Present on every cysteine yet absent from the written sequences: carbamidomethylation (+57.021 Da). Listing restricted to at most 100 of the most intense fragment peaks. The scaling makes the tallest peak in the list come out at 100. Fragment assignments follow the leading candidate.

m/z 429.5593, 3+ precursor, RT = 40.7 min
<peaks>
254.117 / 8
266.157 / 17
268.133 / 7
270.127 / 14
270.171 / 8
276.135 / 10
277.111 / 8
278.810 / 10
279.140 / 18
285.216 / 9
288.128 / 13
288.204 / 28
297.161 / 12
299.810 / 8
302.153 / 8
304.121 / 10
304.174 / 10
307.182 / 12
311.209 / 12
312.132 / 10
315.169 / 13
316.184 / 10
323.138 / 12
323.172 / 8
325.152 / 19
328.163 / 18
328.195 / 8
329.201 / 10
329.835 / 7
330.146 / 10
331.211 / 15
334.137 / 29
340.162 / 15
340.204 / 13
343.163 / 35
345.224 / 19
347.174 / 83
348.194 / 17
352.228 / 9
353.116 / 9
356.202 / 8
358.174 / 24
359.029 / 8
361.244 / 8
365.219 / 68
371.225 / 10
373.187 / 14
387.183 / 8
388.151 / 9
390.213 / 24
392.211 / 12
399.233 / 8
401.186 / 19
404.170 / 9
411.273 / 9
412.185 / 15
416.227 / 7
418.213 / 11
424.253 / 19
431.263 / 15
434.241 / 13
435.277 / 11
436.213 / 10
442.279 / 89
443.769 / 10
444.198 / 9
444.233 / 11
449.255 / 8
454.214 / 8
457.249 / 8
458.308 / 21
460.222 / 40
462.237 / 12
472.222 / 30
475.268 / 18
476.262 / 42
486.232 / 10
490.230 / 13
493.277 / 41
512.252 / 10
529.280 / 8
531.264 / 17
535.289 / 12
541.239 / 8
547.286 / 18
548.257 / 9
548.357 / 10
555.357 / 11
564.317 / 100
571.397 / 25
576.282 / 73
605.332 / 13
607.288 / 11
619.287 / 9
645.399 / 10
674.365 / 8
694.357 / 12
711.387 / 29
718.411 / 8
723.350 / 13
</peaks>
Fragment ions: 365.219 [y3 +FAK]; 493.277 [y4 +Q]; 564.317 [y5 +A]; 711.387 [y6 +F]; 356.202 [y6^2+]; 358.174 [b3 +NKD]; 576.282 [b5 +AF]; 723.350 [b6 +F]; 348.194 [y3-NH3]; 475.268 [y4-H2O]; 547.286 [y5-NH3]; 694.357 [y6-NH3]; 340.162 [b3-H2O]; 412.185 [b4-NH3]; 315.169 [internal KDA]; 347.174 [internal FAQ]; 418.213 [internal AQFA]; 462.237 [internal KDAF]
Potential peptides:
- NKDAFFAQFAK (very strong)
Formula: C61H87N15O16
Monoisotopic mass: 1285.6455 Da
Precursor mass error: +8.2 ppm
Matched intensity: 33%
Bond coverage: 5 of 10
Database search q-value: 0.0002
Neutral mass: 1285.656 Da
Residues the ladder does not order: N1-D3, A4-F5, F9-K11

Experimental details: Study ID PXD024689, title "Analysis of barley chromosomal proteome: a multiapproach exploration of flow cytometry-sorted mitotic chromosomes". The analysed material came from Hordeum vulgare. Formaldehyde-fixed flow-sorted chromosomes were decrosslinked by heat, DNA digested by nuclease, proteins digested with trypsin in-gel or in-solution, peptides fractionated by SCX or reversed-phase microgradient, then nanoLC-MS/MS on a maXis UHR-Q-TOF, top-5 data-dependent CID. Recorded for this sample: strain: Morex. Proteins were subjected to digestion with trypsin. Acquired on maXis.